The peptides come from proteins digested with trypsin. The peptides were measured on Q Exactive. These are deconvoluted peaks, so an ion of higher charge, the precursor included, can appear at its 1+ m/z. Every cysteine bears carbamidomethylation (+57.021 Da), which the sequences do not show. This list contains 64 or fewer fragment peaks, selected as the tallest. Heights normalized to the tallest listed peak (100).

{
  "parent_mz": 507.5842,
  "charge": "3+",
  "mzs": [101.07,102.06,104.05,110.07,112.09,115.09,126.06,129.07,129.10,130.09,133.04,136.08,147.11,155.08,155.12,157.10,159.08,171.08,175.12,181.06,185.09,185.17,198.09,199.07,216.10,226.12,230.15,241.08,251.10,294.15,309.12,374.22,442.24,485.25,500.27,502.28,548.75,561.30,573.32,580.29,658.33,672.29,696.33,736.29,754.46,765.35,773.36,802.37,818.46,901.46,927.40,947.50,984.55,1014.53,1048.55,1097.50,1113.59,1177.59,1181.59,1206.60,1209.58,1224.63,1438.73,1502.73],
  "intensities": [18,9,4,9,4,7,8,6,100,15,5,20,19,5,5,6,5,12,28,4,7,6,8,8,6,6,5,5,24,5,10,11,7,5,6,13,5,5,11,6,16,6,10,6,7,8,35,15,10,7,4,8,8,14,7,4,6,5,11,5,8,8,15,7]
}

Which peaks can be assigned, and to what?
y1 = 147.11 | y2 = 294.15 | y6²⁺ = 374.22 | y7 = 818.46 | y8 = 947.50 | y9 = 1048.55 | y10 = 1177.59 | b2 = 216.10 | y1-H2O = 129.10 | y1-NH3 = 130.09 | y2-CH4SO = 230.15 | y7-CH4SO = 754.46 | y9-CH4SO = 984.55 | y10-CH4SO = 1113.59 | y10-H2O²⁺ = 580.29 | b2-H2O = 198.09 | b2-NH3 = 199.07 | b11-H2O = 1209.58 | a1 = 101.07 | immonium E = 102.06 | immonium M = 104.05 | immonium R-NH3 = 112.09

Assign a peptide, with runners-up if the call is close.
QSQETEARPSIM(+15.99)K (99%)

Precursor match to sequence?
The m/z should be 507.5840 in theory, so the error is +0.5 ppm.

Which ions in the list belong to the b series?
b2.

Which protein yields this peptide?
Zinc finger protein 638 (ZNF638, Q14966), residues 1489 to 1501.